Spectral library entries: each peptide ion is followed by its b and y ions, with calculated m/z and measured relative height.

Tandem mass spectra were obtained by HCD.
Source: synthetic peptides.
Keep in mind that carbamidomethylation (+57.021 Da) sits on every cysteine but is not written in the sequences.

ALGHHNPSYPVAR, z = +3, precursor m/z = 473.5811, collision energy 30
    175.119	0.130 (y1)
    185.128	0.060 (b2)
    221.642	0.220 (y4++)
    246.156	0.040 (y2)
    303.174	0.140 (y5++)
    315.659	0.090 (b6++)
    345.224	0.080 (y3)
    364.185	0.060 (b7++)
    379.209	0.020 (b4)
    395.216	0.070 (y7++)
    407.701	0.160 (b8++)
    442.277	1.000 (y4)
    489.233	0.020 (b9++)
    516.268	0.080 (b5)
    520.767	0.110 (y9++)
    537.759	0.010 (b10++)
    589.297	0.020 (y10++)
    605.341	0.280 (y5)
    617.807	0.130 (y11++)
    630.311	0.190 (b6)
    674.349	0.040 (y12++)
    692.373	0.100 (y6)
    789.425	0.250 (y7)
    814.395	0.060 (b8)
    903.468	0.090 (y8)
    977.459	0.030 (b9)
    1040.527	0.040 (y9)

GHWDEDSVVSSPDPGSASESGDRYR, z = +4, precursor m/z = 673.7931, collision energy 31
    175.119	0.030 (y1)
    195.088	0.030 (b2)
    381.167	0.020 (b3)
    427.865	0.050 (y12+++)
    494.283	0.020 (y3)
    498.559	0.030 (y14+++)
    520.741	0.010 (y9++)
    527.569	0.020 (y15+++)
    556.736	0.010 (b10++)
    592.768	0.020 (y11++)
    625.237	0.010 (b5)
    641.295	1.000 (y12++)
    698.808	0.040 (y13++)
    740.263	0.030 (b6)
    747.334	0.240 (y14++)
    753.364	0.010 (y6)
    790.850	0.070 (y15++)
    827.295	0.120 (b7)
    834.366	0.240 (y16++)
    883.901	0.080 (y17++)
    926.364	0.140 (b8)
    1025.432	0.020 (b9)

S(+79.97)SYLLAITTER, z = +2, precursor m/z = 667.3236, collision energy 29
    175.119	0.040 (y1)
    255.038	0.030 (b2)
    304.162	0.020 (y2)
    405.209	0.220 (y3)
    418.101	0.070 (b3)
    506.257	0.370 (y4)
    531.185	0.070 (b4)
    619.341	0.490 (y5)
    690.378	1.000 (y6)
    803.462	0.870 (y7)
    916.546	0.240 (y8)
    1079.609	0.040 (y9)

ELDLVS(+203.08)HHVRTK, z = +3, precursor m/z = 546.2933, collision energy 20
    243.134	0.170 (b2)
    358.161	0.040 (b3)
    471.245	0.010 (b4)
    534.283	0.210 (y7++)
    583.817	0.200 (y8++)
    640.359	0.140 (y9++)
    697.873	1.000 (y10++)
    745.884	0.030 (b11++)
    754.415	0.020 (y11++)